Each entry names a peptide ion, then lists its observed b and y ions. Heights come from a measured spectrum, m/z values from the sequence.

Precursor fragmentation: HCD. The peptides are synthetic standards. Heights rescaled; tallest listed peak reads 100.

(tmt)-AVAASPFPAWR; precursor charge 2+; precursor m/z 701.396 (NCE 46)
Mz 175.119 Int 68 <y1>
Mz 301.207 Int 100 <b1>
Mz 361.198 Int 11 <y2>
Mz 400.276 Int 61 <b2>
Mz 471.313 Int 63 <b3>
Mz 529.288 Int 19 <y4>
Mz 542.350 Int 51 <b4>
Mz 629.382 Int 46 <b5>
Mz 773.409 Int 5 <y6>
Mz 873.503 Int 5 <b7>

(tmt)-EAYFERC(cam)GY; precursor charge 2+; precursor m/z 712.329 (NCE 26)
Mz 182.081 Int 10 <y1>
Mz 239.103 Int 19 <y2>
Mz 359.213 Int 59 <b1>
Mz 399.133 Int 28 <y3>
Mz 430.250 Int 37 <b2>
Mz 513.266 Int 78 <b6++>
Mz 555.234 Int 50 <y4>
Mz 593.313 Int 53 <b3>
Mz 621.792 Int 21 <b8++>
Mz 740.382 Int 60 <b4>
Mz 831.345 Int 32 <y6>
Mz 869.424 Int 95 <b5>
Mz 994.409 Int 38 <y7>
Mz 1025.525 Int 12 <b6>
Mz 1065.446 Int 100 <y8>

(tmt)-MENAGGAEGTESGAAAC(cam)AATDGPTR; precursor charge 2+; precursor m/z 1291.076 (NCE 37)
Mz 175.119 Int 6 <y1>
Mz 361.211 Int 9 <b1>
Mz 373.219 Int 2 <y3>
Mz 430.241 Int 100 <y4>
Mz 490.253 Int 16 <b2>
Mz 545.268 Int 3 <y5>
Mz 604.296 Int 18 <b3>
Mz 646.315 Int 3 <y6>
Mz 675.333 Int 9 <b4>
Mz 732.355 Int 6 <b5>
Mz 788.390 Int 4 <y8>
Mz 789.376 Int 10 <b6>
Mz 860.413 Int 9 <b7>
Mz 948.420 Int 4 <y9>
Mz 989.456 Int 11 <b8>
Mz 1019.457 Int 4 <y10>
Mz 1046.477 Int 3 <b9>
Mz 1090.495 Int 3 <y11>
Mz 1147.525 Int 2 <b10>
Mz 1218.553 Int 4 <y13>
Mz 1276.568 Int 3 <b11>
Mz 1305.585 Int 5 <y14>
Mz 1363.600 Int 2 <b12>
Mz 1420.621 Int 2 <b13>
Mz 1434.628 Int 2 <y15>
Mz 1562.695 Int 3 <b15>
Mz 1592.697 Int 3 <y17>

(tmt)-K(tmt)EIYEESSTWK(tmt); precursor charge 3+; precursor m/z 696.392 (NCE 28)
Mz 281.681 Int 4 <y2++>
Mz 294.218 Int 7 <b1++>
Mz 332.205 Int 5 <y3++>
Mz 358.739 Int 59 <b2++>
Mz 376.276 Int 61 <y1>
Mz 415.281 Int 55 <b3++>
Mz 496.813 Int 41 <b4++>
Mz 561.334 Int 85 <b5++>
Mz 562.355 Int 77 <y2>
Mz 587.428 Int 3 <b1>
Mz 625.855 Int 100 <b6++>
Mz 663.403 Int 39 <y3>
Mz 669.371 Int 65 <b7++>
Mz 712.887 Int 41 <b8++>
Mz 716.471 Int 6 <b2>
Mz 750.435 Int 34 <y4>
Mz 763.411 Int 30 <b9++>
Mz 829.555 Int 5 <b3>
Mz 837.467 Int 33 <y5>
Mz 856.451 Int 4 <b10++>
Mz 966.509 Int 81 <y6>
Mz 992.618 Int 3 <b4>
Mz 1095.552 Int 10 <y7>
Mz 1121.661 Int 3 <b5>
Mz 1250.703 Int 2 <b6>
Mz 1258.615 Int 9 <y8>
Mz 1424.767 Int 1 <b8>

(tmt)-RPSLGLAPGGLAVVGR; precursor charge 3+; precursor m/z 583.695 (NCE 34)
Mz 175.119 Int 10 <y1>
Mz 193.639 Int 2 <b1++>
Mz 232.140 Int 4 <y2>
Mz 285.682 Int 3 <b3++>
Mz 331.209 Int 9 <y3>
Mz 342.224 Int 2 <b4++>
Mz 370.734 Int 14 <b5++>
Mz 386.271 Int 4 <b1>
Mz 413.251 Int 85 <y9++>
Mz 427.276 Int 50 <b6++>
Mz 430.277 Int 13 <y4>
Mz 462.795 Int 100 <b7++>
Mz 501.314 Int 24 <y5>
Mz 511.321 Int 7 <b8++>
Mz 539.832 Int 7 <b9++>
Mz 568.343 Int 13 <b10++>
Mz 614.398 Int 4 <y6>
Mz 624.885 Int 11 <b11++>
Mz 660.404 Int 15 <b12++>
Mz 671.420 Int 9 <y7>
Mz 709.938 Int 7 <b13++>
Mz 728.441 Int 22 <y8>
Mz 740.462 Int 3 <b5>
Mz 759.472 Int 2 <b14++>
Mz 787.983 Int 2 <b15++>
Mz 825.494 Int 43 <y9>
Mz 853.546 Int 7 <b6>
Mz 924.583 Int 18 <b7>
Mz 1066.637 Int 1 <y12>

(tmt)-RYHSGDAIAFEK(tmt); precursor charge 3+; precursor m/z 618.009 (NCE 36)
Mz 326.697 Int 2 <y3++>
Mz 343.700 Int 3 <b3++>
Mz 376.276 Int 27 <y1>
Mz 386.271 Int 3 <b1>
Mz 387.216 Int 2 <b4++>
Mz 415.727 Int 4 <b5++>
Mz 473.241 Int 100 <b6++>
Mz 505.318 Int 27 <y2>
Mz 508.759 Int 48 <b7++>
Mz 549.335 Int 2 <b2>
Mz 565.301 Int 24 <b8++>
Mz 600.820 Int 21 <b9++>
Mz 652.387 Int 35 <y3>
Mz 674.354 Int 4 <b10++>
Mz 686.394 Int 1 <b3>
Mz 723.424 Int 45 <y4>
Mz 738.875 Int 4 <b11++>
Mz 836.508 Int 7 <y5>
Mz 907.545 Int 12 <y6>
Mz 945.474 Int 13 <b6>
Mz 1016.511 Int 10 <b7>
Mz 1079.593 Int 4 <y8>
Mz 1129.595 Int 3 <b8>
Mz 1166.625 Int 2 <y9>
Mz 1200.632 Int 3 <b9>

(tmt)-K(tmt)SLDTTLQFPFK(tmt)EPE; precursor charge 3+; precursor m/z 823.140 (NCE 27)
Mz 245.113 Int 12 <y2>
Mz 451.789 Int 31 <b4++>
Mz 488.271 Int 38 <y6++>
Mz 552.837 Int 19 <b6++>
Mz 561.805 Int 19 <y7++>
Mz 609.379 Int 38 <b7++>
Mz 673.408 Int 100 <b8++>
Mz 731.414 Int 12 <y4>
Mz 746.942 Int 81 <b9++>
Mz 878.482 Int 6 <y5>
Mz 975.535 Int 56 <y6>
Mz 1122.603 Int 12 <y7>

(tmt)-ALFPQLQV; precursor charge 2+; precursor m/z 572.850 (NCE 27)
Mz 246.145 Int 29 <y2>
Mz 301.207 Int 2 <b1>
Mz 359.229 Int 9 <y3>
Mz 414.291 Int 10 <b2>
Mz 561.360 Int 91 <b3>
Mz 584.340 Int 9 <y5>
Mz 786.471 Int 100 <b5>
Mz 899.555 Int 55 <b6>
Mz 1027.614 Int 2 <b7>